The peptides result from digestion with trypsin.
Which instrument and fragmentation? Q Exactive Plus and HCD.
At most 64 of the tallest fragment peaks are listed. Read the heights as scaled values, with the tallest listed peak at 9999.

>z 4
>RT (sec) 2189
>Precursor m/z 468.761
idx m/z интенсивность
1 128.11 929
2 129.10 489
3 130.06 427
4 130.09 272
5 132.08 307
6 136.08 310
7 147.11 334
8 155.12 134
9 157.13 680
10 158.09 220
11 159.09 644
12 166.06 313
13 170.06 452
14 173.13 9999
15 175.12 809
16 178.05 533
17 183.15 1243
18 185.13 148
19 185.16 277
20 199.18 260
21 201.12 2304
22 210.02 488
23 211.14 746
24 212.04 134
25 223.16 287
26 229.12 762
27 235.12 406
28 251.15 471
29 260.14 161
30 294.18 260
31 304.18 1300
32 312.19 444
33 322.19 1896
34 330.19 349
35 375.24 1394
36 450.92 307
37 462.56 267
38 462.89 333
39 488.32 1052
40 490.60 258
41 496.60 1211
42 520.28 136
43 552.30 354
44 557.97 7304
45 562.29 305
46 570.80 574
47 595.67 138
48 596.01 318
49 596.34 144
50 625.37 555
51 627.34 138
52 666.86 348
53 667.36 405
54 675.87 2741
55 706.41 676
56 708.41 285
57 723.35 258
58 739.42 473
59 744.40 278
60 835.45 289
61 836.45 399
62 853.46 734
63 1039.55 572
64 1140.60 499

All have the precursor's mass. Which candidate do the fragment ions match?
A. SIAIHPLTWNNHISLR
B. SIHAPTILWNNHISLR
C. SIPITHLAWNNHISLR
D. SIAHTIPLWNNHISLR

Answer: A
Matched ions (b and y): 19 for A, 12 for B, 12 for C and 12 for D.

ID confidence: 99%
Annotation: 157.13: internal IA-CO, 158.09: y1-NH3, 159.09: immonium W, 173.13: a2, 175.12: y1, 183.15: internal PL-CO, 185.13: internal IA, 201.12: b2, 211.14: internal PL, 223.16: internal IH-CO, 235.12: internal HP, 251.15: internal IH, 294.18: internal PLT-H2O, 312.19: internal PLT, 322.19: internal AIH, 375.24: y3, 450.92: y11^3, 488.32: y4, 496.60: y12^3, 520.28: y8^2, 557.97: y14^3, 562.29: y9-NH3^2, 570.80: y9^2, 595.67: y15^3, 625.37: y5, 627.34: y10^2, 666.86: y11-H2O^2, 667.36: y11-NH3^2, 675.87: y11^2, 739.42: y6, 744.40: y12^2, 835.45: y7-H2O, 836.45: y14^2, 853.46: y7, 1039.55: y8, 1140.60: y9